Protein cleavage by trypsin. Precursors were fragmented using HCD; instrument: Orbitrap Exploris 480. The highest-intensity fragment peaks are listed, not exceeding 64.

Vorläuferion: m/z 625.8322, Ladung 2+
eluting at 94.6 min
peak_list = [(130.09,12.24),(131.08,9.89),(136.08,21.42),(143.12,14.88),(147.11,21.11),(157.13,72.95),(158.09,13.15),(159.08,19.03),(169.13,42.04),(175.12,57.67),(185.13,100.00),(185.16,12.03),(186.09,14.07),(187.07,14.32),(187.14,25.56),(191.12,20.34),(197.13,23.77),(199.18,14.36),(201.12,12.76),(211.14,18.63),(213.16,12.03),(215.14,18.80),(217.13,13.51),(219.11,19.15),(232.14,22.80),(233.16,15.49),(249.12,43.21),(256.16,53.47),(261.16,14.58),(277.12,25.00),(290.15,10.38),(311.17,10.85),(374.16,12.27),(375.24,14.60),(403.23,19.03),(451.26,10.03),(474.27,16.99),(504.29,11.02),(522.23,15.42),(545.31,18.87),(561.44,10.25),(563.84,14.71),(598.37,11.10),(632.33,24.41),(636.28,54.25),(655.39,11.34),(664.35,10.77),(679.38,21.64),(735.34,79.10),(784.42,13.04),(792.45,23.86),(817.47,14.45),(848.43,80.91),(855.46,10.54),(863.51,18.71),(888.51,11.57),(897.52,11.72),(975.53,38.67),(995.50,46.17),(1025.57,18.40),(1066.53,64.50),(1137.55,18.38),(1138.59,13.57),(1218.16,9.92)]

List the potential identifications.
LAAFLVNMSER
Certainty: 0.99

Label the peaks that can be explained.
157.13 a2+, 158.09 y1-NH3+, 175.12 y1+, 185.13 b2+, 185.16 internal LV-CO, 191.12 internal AF-CO, 213.16 internal LV, 219.11 internal AF, 233.16 internal FL-CO, 256.16 b3+, 261.16 internal FL, 290.15 internal AAF, 374.16 y3-NH3+, 375.24 a4+, 403.23 b4+, 474.27 internal FLVN, 522.23 y4+, 636.28 y5+, 735.34 y6+, 848.43 y7+, 995.50 y8+, 1066.53 y9+

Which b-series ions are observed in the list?
b2, b3 and b4.